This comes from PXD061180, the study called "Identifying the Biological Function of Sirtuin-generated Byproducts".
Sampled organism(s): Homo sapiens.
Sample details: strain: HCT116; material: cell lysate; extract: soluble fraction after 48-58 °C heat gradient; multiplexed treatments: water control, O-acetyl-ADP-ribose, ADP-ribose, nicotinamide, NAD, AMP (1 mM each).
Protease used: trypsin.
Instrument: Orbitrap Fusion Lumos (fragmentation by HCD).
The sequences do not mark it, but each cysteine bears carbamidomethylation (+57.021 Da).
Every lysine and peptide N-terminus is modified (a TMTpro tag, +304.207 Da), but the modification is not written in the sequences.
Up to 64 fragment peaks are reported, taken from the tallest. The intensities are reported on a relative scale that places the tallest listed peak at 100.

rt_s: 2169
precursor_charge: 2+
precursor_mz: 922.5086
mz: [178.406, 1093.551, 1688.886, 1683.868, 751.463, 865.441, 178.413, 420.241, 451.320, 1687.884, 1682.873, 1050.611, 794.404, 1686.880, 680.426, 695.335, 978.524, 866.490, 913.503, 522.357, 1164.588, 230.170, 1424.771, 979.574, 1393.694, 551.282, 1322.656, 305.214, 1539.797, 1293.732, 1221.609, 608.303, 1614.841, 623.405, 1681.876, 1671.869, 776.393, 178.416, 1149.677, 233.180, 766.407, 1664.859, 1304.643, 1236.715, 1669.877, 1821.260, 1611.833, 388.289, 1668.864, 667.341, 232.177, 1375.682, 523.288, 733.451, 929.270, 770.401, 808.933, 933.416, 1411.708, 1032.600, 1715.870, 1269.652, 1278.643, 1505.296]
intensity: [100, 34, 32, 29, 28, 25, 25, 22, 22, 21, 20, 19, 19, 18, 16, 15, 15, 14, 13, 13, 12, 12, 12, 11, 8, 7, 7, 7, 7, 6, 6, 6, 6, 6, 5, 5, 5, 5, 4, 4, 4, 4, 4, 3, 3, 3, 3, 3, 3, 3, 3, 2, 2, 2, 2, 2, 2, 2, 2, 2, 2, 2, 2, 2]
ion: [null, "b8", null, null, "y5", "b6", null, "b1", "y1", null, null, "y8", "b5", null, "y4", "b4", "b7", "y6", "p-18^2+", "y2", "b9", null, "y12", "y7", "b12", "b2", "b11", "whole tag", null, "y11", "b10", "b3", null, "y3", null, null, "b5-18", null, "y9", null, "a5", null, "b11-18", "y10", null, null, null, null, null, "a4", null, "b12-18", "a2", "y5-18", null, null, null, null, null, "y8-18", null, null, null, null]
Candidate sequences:
1. DMGSVALDAGTAK [very high, 99%]
PTMs: only the fixed ones
Calculated monoisotopic mass: 1843.0006 Da
Precursor mass error: +1.1 ppm
Share of listed intensity explained: 53%
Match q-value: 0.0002
Neutral mass: 1843.003 Da
Order not fixed by the main ion series: none